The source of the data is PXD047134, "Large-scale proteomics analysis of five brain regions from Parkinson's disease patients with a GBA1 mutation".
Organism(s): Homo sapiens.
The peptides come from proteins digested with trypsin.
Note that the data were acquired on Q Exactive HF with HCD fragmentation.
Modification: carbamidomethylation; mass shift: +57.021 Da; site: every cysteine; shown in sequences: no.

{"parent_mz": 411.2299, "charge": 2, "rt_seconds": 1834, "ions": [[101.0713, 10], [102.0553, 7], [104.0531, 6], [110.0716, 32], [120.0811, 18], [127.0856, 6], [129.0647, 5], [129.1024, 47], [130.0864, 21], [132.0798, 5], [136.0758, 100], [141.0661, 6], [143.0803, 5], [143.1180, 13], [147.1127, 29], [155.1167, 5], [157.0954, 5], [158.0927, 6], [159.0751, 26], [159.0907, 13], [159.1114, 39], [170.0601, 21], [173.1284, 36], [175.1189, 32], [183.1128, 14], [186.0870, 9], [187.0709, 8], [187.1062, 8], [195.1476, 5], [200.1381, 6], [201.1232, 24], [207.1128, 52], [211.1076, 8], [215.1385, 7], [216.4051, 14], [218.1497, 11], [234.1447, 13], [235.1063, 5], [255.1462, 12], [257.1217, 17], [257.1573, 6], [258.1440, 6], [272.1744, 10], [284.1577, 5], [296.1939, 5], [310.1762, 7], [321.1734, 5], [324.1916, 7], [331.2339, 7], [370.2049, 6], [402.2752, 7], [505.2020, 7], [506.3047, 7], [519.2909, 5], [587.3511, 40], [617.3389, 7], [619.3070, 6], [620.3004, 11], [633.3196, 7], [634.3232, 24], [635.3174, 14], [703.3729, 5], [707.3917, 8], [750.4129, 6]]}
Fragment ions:
y1: 147.11
y2: 218.15
y3: 331.23
y4: 402.28
y6: 587.35
y7: 750.41
b2: 235.11
y1-18: 129.10
y1-17: 130.09
y2-18: 200.14
y2-17: 201.12
y5-17^2+: 257.16
a2: 207.11
immonium Q: 101.07
immonium Y: 136.08
Matches:
1) AYGQALAK, probability 0.99
Modified residues: none
Molecular formula: C37H60N10O11
Theoretical neutral mass: 820.4443 Da
Backbone bonds with an ion: 6 of 7
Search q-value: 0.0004
Source protein: Transketolase (TKT, P29401)
Location: 320-327